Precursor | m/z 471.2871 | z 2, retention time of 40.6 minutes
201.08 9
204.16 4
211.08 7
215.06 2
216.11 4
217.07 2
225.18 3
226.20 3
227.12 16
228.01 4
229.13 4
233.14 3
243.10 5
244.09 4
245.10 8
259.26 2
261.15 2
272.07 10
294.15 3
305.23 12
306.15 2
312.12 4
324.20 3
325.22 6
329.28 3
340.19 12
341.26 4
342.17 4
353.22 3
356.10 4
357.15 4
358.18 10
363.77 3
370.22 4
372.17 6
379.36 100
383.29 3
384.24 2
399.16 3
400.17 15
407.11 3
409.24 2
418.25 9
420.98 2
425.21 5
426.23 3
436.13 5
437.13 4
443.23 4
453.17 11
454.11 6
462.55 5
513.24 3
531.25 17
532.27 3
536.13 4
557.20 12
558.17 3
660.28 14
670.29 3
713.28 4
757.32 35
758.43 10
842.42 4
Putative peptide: ALPEILTGK, probability 99%
Chemical formula: C43H76N10O13 | Calculated monoisotopic mass: 940.5593 Da | Precursor error: +0.3 ppm | Bond coverage: 6 of 8 | Species: Bacillus subtilis | Observed mass: 940.560 Da | Residues the ladder does not order: A1-L2, G8-K9
Peak assignments: y2 +GK 204.16 | y3 +T 305.23 | y4 +L 418.25 | y5 +I 531.25 | y6 +E 660.28 | y7 +P 757.32 | y7^2+ 379.36 | y4-H2O 400.17 | y5-H2O 513.24 | y5 iso1 532.27 | y7 iso1 758.43

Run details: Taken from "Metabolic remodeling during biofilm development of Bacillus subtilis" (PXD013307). Sample origin: Bacillus subtilis subsp. subtilis NCIB 3610 = ATCC 6051 = DSM 10. Cell pellets lysed in 6 M guanidine HCl with heating, methanol precipitation, reduction/alkylation (TCEP/CAA) in urea, overnight trypsin digestion, Strata-X desalting; peptides analysed by nanoLC-MS/MS on Orbitrap instruments. Protein cleavage by trypsin. The peptide ions were fragmented by HCD. The fragment scans are low resolution (about ±0.5 m/z).